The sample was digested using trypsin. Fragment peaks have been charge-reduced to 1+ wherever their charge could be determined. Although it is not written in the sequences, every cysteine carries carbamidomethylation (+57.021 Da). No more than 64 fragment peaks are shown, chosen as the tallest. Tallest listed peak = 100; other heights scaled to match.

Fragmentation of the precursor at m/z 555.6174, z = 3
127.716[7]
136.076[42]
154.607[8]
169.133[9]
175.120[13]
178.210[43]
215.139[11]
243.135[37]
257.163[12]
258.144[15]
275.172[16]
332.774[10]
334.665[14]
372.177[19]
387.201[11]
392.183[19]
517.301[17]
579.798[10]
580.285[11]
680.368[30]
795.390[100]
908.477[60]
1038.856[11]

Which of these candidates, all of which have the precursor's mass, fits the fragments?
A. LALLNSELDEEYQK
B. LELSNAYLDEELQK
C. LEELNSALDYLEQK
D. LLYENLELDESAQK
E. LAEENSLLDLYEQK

C, that is, LEELNSALDYLEQK. b and y ion matches: 1 for A, 3 for B, 7 for C, 1 for D and 4 for E.

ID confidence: 99%
Ion assignments: y2 (275.172); y4 (517.301); y5 (680.368); y6 (795.390); y7 (908.477); b2 (243.135); b3 (372.177); y2-H2O (257.163); y2-NH3 (258.144); a2 (215.139); LDY internal (392.183); immonium Y (136.076)